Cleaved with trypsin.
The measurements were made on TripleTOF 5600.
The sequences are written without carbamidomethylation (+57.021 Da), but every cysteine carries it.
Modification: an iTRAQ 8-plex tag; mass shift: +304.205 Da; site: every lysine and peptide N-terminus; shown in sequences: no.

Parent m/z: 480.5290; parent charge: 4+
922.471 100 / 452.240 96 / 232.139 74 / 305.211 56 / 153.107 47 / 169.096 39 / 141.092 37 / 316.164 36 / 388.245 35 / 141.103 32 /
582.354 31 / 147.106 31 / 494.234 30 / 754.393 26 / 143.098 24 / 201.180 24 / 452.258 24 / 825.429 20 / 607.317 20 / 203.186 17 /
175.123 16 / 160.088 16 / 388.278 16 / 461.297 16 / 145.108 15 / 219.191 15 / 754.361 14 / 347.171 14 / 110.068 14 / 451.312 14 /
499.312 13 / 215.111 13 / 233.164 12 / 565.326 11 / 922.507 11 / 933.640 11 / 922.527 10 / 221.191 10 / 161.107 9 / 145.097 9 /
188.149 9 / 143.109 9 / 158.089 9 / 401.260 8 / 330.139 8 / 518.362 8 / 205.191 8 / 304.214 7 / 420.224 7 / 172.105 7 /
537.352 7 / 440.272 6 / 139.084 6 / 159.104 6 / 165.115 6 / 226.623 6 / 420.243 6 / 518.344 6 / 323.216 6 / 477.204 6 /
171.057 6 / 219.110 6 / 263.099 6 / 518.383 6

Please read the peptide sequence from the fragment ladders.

Precursor: m/z 480.5290; charge: 4+; neutral mass: 1918.087 Da.

Starting from water plus a proton (19.018), the y series reads from the C-terminus:
y2 232.139: +213.121 = perhaps G + R, or N + V (order unknown)
y3 347.171: +115.032 = D
y4 494.234: +147.063 = F
y5 607.317: +113.083 = L/I
y6 754.393: +147.076 = F
y7 825.429: +71.036 = A
y8 922.471: +97.042 = P
From: last y ion; to: whole peptide (MH+); difference: 996.62 = an unread stretch

b series read N-terminus first; origin at a proton (1.007):
b1 452.240: +451.233 = M(+15.99) with the terminal +304.21
b2 565.326: +113.086 = L/I

Joining the ladders at b 565.326 and y 922.471: 432.30 = K(+304.21)

The steps fix M(+15.99)LKPAFLFD(213.121 Da), where a mass stands for residues that they leave open. Any L could be I.

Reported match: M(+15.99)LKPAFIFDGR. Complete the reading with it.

GR weighs 213.123, for the gap of 213.121.
Peptide mass: 1918.096 Da (calculated).

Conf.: 99%
Matched peaks: y1-NH3+ at 158.089, y2-NH3+ at 215.111, y2+ at 232.139, intact tag at 305.211, int. PAF at 316.164, y3-NH3+ at 330.139, y3+ at 347.171, b1+ at 452.240, y9+++ at 452.258, y4-NH3+ at 477.204, y4+ at 494.234, b3++ at 499.312, b2+ at 565.326, y5+ at 607.317, y6+ at 754.393, y7+ at 825.429, y8+ at 922.471